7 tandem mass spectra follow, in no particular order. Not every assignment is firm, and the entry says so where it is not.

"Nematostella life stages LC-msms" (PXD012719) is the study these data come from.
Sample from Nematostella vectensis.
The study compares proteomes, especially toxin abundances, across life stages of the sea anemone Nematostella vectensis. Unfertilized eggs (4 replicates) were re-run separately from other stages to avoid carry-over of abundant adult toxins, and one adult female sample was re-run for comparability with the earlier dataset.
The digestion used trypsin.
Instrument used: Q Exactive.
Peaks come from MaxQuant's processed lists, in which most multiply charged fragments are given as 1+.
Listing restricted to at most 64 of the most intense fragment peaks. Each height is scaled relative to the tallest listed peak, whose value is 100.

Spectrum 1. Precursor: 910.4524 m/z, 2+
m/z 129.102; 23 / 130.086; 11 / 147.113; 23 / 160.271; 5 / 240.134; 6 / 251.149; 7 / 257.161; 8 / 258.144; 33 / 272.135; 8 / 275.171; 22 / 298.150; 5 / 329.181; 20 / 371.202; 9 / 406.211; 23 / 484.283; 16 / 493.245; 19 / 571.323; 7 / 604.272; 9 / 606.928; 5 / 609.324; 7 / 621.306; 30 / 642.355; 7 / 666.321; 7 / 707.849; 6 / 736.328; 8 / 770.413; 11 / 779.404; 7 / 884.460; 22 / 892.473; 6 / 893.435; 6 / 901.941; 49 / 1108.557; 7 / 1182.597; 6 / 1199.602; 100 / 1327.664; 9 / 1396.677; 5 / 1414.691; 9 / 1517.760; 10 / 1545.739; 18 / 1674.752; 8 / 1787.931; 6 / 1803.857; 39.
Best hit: no peptide assigned

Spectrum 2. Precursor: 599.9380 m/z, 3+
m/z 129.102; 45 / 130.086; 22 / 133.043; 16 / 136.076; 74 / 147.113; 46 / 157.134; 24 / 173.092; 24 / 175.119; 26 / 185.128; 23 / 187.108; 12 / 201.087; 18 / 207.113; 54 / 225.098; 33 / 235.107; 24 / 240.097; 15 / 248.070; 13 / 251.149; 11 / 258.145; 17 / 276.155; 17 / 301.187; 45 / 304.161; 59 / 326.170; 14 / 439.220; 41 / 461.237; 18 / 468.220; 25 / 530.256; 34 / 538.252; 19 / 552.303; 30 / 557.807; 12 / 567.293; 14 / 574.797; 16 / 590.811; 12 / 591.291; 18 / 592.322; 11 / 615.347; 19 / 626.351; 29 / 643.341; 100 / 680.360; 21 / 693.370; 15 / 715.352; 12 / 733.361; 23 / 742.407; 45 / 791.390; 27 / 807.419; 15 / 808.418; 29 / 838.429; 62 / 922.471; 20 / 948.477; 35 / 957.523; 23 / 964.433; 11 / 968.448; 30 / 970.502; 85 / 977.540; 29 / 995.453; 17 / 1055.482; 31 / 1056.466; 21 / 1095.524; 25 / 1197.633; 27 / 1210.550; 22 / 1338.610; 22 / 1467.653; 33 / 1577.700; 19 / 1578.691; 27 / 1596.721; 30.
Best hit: no peptide assigned

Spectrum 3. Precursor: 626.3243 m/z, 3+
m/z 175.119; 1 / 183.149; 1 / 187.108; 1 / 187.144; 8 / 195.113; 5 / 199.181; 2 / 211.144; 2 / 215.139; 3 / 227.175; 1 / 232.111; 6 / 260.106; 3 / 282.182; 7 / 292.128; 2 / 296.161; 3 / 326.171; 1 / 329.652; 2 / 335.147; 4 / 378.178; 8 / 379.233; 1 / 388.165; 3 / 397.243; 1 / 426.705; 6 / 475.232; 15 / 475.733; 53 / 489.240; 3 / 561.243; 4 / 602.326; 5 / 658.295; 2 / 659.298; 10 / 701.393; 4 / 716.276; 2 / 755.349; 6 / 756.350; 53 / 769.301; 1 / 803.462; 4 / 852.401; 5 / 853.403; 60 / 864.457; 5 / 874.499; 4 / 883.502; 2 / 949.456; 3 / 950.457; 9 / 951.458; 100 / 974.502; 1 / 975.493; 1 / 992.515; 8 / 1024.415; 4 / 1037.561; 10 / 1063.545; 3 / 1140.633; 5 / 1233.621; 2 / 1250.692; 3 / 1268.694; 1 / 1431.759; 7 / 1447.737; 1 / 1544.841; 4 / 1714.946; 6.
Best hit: no reliable match

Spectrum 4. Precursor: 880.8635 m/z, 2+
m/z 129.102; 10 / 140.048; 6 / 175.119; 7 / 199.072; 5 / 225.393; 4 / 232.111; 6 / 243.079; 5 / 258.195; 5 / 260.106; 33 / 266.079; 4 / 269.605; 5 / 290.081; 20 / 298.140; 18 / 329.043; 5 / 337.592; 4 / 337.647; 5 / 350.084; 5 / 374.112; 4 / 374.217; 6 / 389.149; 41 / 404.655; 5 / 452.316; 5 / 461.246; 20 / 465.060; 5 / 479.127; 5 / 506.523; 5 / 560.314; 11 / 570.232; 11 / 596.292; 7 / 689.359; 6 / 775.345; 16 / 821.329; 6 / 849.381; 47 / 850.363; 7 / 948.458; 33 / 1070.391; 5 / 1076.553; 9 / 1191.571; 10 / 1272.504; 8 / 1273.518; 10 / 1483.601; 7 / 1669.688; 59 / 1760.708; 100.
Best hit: unidentified

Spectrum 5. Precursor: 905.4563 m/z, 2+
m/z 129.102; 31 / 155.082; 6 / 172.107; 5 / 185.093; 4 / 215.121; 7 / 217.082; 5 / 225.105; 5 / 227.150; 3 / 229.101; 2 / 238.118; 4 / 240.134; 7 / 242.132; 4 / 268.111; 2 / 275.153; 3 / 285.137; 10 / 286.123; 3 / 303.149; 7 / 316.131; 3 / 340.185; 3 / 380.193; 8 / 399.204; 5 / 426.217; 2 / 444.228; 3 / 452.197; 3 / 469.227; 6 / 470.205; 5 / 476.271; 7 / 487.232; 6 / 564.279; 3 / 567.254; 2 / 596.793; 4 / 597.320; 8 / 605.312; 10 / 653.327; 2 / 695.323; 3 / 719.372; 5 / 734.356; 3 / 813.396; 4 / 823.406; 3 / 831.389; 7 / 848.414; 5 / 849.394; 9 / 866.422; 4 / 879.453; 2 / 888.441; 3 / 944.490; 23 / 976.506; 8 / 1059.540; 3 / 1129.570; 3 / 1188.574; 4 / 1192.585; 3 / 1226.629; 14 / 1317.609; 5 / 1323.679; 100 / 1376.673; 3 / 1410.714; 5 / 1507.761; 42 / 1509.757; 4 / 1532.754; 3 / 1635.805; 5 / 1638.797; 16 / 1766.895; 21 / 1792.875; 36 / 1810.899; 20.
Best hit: none found

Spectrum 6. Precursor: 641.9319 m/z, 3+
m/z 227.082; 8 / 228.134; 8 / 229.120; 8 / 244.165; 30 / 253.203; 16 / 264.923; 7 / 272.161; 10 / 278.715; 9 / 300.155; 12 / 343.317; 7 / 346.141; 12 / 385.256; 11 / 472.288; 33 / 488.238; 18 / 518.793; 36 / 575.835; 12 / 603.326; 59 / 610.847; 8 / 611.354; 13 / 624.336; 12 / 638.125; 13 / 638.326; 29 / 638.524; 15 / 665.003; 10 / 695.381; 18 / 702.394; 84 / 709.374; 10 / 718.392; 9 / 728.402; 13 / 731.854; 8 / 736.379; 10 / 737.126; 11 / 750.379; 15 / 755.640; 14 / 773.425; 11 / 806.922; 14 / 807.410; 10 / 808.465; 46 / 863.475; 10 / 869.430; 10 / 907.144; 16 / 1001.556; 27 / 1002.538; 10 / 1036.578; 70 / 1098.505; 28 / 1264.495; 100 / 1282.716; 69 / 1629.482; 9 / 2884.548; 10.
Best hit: EDEC(+57.02)DDYRFVYMGPK (prob. 0.40)
Peak identities: 244.165 y2, 638.326 y10^2+

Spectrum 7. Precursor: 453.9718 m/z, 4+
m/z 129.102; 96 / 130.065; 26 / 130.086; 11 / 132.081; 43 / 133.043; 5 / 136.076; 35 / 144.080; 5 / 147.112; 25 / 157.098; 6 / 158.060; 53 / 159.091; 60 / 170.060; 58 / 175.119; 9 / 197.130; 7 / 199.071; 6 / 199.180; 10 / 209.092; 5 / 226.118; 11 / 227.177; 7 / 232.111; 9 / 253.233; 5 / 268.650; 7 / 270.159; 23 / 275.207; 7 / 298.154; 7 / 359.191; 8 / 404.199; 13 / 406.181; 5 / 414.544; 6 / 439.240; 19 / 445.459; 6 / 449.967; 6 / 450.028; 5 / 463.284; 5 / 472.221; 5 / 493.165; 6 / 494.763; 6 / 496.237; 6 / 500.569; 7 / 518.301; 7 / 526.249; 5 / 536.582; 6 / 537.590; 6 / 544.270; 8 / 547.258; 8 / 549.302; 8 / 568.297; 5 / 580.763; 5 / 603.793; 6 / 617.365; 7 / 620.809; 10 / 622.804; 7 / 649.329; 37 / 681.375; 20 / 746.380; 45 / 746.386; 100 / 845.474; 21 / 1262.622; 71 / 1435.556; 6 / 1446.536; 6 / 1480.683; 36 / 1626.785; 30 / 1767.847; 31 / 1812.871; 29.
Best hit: WKEEHDNKPPQNYK (prob. 0.90)
PTMs: none
Intensity explained: 42%
Peak identities: 746.386 y6, 129.102 y1-H2O, 159.091 immonium W, 649.329 y5, 1480.683 y12-H2O, 136.076 immonium Y, 1626.785 y13, 1812.871 prec, 147.112 y1, 130.086 y1-NH3, 620.809 y10^2+, 298.154 b2-NH3, 494.763 y8^2+